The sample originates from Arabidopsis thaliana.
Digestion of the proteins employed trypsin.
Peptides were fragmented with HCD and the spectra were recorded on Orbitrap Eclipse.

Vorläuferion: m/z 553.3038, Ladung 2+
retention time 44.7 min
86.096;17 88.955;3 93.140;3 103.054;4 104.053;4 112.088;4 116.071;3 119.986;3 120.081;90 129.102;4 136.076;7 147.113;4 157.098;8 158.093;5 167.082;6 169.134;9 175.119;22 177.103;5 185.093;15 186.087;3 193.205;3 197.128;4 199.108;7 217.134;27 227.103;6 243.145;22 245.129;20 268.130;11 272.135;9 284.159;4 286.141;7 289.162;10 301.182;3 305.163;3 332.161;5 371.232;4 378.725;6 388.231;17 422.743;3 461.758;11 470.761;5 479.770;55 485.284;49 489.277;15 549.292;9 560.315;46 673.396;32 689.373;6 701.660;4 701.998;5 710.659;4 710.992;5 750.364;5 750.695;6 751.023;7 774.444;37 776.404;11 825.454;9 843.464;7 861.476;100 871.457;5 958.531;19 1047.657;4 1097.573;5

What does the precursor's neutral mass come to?
1104.593 Da [(m/z − 1.00728) × 2].

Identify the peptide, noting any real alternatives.
FPSTLANLSR [99%]

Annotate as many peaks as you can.
- 86.10: L/I immonium
- 112.09: R-NH3 immonium
- 120.08: F immonium
- 157.10: int PS-CO
- 158.09: y1-NH3
- 167.08: int PS-H2O
- 175.12: y1
- 185.09: int PS
- 186.09: int AN
- 217.13: a2
- 245.13: b2
- 268.13: int PST-H2O
- 286.14: int PST
- 332.16: b3
- 378.73: y7-H2O^2
- 470.76: y9-H2O^2
- 479.77: y9^2
- 489.28: y4
- 560.32: y5
- 673.40: y6
- 774.44: y7
- 843.46: y8-H2O
- 861.48: y8
- 958.53: y9

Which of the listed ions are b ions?
b2 and b3.

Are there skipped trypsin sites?
No missed cleavages.

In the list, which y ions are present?
y1, y4, y5, y6, y7, y8 and y9.

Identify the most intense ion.
The ion y8 gives the peak at m/z 861.476; it corresponds to the last 8 residues (STLANLSR), charge 1+.